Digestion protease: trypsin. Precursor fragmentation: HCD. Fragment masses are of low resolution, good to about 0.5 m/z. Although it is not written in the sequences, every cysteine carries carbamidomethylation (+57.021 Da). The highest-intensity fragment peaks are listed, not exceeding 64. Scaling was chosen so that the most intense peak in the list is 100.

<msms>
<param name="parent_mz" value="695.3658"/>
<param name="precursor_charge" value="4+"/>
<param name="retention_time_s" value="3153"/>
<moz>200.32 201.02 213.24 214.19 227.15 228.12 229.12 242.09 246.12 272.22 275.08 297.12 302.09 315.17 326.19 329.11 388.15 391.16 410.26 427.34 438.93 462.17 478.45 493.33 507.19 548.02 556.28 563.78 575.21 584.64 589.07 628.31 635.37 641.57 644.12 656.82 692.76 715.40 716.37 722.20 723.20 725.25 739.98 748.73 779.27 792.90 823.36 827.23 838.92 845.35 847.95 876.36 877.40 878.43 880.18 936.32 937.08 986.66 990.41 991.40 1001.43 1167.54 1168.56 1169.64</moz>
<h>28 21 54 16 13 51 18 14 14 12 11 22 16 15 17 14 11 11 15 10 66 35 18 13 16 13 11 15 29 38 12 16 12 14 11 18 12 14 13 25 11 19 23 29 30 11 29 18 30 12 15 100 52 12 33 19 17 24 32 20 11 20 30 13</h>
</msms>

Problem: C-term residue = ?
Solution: R, arginine.

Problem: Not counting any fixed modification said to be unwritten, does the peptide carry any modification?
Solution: No, none to report.

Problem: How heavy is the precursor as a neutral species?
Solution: (m/z − 1.00728) × 4 = 2777.434 Da.

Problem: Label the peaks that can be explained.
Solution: 876.36 -> y8; 438.93 -> y8²⁺; 877.40 -> y8 iso1; 228.12 -> b2; 462.17 -> y4; 990.41 -> y9; 779.27 -> y7; 838.92 -> b15²⁺; 575.21 -> y5; 722.20 -> y6; 991.40 -> y9 iso1; 315.17 -> b3; 723.20 -> y6 iso1; 556.28 -> b5; 391.16 -> y3

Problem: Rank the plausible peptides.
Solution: {"NISIQLAPHNITVNCLNPGFIATDR": "very high"}

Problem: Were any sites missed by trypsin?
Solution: None.

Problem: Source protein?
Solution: NADPH-dependent reductase BacG (bacG, P39644), residues 167 to 191.

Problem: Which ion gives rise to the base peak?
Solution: For m/z 876.36, the assignment is y8: the last 8 residues (PGFIATDR), charge 1+.